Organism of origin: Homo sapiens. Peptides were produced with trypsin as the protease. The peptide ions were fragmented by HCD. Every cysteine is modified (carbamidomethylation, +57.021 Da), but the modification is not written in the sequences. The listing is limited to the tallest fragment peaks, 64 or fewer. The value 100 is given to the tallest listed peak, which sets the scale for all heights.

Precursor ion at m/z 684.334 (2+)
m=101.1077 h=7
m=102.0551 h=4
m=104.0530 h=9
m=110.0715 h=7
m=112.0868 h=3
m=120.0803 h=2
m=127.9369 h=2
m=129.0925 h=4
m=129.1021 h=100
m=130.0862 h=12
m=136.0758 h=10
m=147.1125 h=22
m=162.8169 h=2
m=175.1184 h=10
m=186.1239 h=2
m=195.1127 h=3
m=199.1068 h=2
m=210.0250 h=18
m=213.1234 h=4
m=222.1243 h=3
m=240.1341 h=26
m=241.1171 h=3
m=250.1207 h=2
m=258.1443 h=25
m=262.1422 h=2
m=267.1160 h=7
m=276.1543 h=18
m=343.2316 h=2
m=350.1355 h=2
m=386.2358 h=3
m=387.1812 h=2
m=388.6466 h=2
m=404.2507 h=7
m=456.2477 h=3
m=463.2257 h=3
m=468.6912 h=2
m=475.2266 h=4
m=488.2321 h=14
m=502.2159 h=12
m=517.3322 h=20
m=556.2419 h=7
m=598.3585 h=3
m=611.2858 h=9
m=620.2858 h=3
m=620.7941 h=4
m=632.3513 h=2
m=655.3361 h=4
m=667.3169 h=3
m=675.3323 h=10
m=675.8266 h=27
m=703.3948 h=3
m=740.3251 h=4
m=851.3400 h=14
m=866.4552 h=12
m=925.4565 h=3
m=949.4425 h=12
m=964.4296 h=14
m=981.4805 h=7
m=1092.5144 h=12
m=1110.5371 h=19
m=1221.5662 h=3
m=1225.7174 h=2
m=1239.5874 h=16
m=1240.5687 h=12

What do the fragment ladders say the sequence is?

The uncharged mass of the precursor at m/z 684.334 (2+) is 1366.653 Da.

Stepping through the y ions from the C-terminus, beginning from water plus a proton (19.018):
y1 147.1125: +128.0947 = K
y2 276.1543: +129.0418 = E
y3 404.2507: +128.0964 = K
y4 517.3322: +113.0815 = L/I
y5 632.3513: +115.0191 = D
y6 703.3948: +71.0435 = A
y7 866.4552: +163.0604 = Y
y8 981.4805: +115.0253 = D
y9 1110.5371: +129.0566 = E
y10 1239.5874: +129.0503 = E
The last y ion falls 128.07 short of MH+, which corresponds to K

b series read N-terminus first; origin at a proton (1.007):
b2 258.1443: +257.1370 = a gap that fits E + K, or R + T (order open)
b3 387.1812: +129.0369 = E
b4 502.2159: +115.0347 = D
b 851.3400: +349.1241 = a gap that fits W + Y (order open)
b 964.4296: +113.0896 = L/I
b 1092.5144: +128.0848 = K
b 1221.5662: +129.0518 = E
Whole peptide (MH+, less water) minus the last b ion: 128.08 = K

Matched to KEEDYADLKEK, 1366.662 Da calc. The masses do not tell L from I, so that choice is not read from the ladders.

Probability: 0.99
Annotation:
  101.11 a1
  102.06 imm. E
  129.10 y1-18
  130.09 y1-17
  136.08 imm. Y
  147.11 y1
  240.13 b2-18
  241.12 b2-17
  258.14 b2
  276.15 y2
  350.14 internal DYA
  386.24 y3-18
  387.18 b3
  404.25 y3
  502.22 b4
  517.33 y4
  611.29 b10^2+
  620.29 y10^2+
  632.35 y5
  675.33 parent-18^2+
  675.83 parent-17^2+
  703.39 y6
  851.34 b7
  866.46 y7
  964.43 b8
  981.48 y8
  1092.51 b9
  1110.54 y9
  1221.57 b10
  1239.59 y10